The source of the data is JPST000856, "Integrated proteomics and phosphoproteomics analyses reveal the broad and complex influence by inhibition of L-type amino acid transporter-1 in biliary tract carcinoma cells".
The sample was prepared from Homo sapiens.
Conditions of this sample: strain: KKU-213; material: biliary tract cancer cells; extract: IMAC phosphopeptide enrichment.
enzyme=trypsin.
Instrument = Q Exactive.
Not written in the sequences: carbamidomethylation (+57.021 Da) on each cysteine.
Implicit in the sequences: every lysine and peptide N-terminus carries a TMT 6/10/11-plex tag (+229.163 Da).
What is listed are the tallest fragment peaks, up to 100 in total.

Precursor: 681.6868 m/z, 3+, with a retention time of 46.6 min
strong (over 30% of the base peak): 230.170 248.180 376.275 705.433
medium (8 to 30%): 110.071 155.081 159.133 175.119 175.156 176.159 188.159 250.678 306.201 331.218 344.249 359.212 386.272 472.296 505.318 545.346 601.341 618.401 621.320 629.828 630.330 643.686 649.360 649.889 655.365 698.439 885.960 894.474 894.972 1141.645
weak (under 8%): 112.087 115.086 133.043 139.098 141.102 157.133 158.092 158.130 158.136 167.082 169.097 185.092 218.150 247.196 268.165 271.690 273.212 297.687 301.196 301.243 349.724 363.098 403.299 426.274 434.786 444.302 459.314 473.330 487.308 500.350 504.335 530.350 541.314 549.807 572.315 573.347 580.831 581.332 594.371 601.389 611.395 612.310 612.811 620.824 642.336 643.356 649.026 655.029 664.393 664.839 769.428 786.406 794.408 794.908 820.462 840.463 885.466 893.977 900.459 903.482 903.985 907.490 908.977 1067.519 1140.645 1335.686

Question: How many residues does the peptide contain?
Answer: It has 13 residues.

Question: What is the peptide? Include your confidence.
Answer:
  RRS(ph)PGLCSDSLEK | firm

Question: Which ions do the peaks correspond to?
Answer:
112.087,Imm-R-NH3
133.043,Imm-C(cam)
230.170,intact tag
268.165,internal-PGL
271.690,b2++
306.201,b3-H3PO4++
363.098,internal-CSD
376.275,y1
386.272,b1
487.308,y2-H2O
505.318,y2
611.395,b3-H3PO4
618.401,y3
620.824,b9-H3PO4++
649.026,precursor-H3PO4+++
705.433,y4
820.462,y5
907.490,y6
1067.519,y7